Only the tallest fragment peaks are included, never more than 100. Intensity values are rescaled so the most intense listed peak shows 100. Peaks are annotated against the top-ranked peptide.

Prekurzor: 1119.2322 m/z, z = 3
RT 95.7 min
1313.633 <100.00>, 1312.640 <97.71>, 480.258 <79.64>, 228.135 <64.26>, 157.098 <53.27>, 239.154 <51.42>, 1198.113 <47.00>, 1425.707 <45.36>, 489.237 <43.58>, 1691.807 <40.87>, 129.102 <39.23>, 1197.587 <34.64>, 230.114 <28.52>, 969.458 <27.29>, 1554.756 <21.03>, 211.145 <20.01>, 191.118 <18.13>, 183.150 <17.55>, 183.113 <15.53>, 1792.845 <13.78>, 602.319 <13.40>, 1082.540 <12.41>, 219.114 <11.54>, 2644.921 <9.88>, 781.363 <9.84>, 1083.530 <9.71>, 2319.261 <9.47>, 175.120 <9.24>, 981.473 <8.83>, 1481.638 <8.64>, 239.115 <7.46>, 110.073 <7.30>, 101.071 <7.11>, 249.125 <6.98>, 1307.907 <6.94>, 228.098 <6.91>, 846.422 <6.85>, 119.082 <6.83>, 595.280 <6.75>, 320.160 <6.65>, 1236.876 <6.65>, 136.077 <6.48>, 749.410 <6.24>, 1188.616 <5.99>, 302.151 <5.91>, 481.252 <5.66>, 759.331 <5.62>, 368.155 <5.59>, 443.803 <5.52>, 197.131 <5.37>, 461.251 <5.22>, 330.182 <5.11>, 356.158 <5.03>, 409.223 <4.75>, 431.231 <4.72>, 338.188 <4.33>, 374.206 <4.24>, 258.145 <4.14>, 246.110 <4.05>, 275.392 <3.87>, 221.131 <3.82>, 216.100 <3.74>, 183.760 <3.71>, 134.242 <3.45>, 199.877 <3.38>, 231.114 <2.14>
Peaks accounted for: 175.12 is y1+; 338.19 is y2+; 409.22 is y3+; 480.26 is y4+; 595.28 is y5+; 781.36 is y6+; 981.47 is y8+; 1312.64 is y11+; 1425.71 is y12+; 1554.76 is y13+; 1691.81 is y14+; 846.42 is y14++; 1792.85 is y15+; 1197.59 is y20++; 157.10 is b2+; 228.14 is b3+; 1083.53 is y18-H2O++; 129.10 is a2+; 183.15 is int. IP-CO; 191.12 is int. AF-CO; 211.15 is int. IP; 216.10 is int. QS; 219.11 is int. AF; 221.13 is int. FT-CO; 228.10 is int. SSA-H2O; 230.11 is int. TQ; 231.11 is int. FT-H2O; 239.12 is int. TH; 246.11 is int. SSA; 249.13 is int. FT; 302.15 is int. AFT-H2O; 320.16 is int. AFT; 368.16 is int. THE; 374.21 is int. PLY; 489.24 is int. PLYD; 602.32 is int. PLYDL; 101.07 is imm. Q; 110.07 is imm. H; 136.08 is imm. Y; 1313.63 is y11+ iso1
Possible peptides: {"GVAFTQSSAIPLYDLTHEIPAYSIWDAAYR": "98%"}
Modifications: none
Elemental formula: C156H227N37O46
Share of listed intensity explained: 76%
Cleavages seen: 15 of 29
Source protein: DNA-directed RNA polymerase subunit delta (HMPREF9195_01507, A0AA87NLR2)
Residues the ladder does not order: G1-V2, F4-I10, P11-L15, P20-Y22, S23-I24

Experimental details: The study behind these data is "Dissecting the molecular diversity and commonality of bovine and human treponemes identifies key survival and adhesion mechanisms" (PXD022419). Sample details: organism: Treponema sp. T19; material: cell pellet. Proteolysis was carried out with trypsin. Instrument | Q Exactive.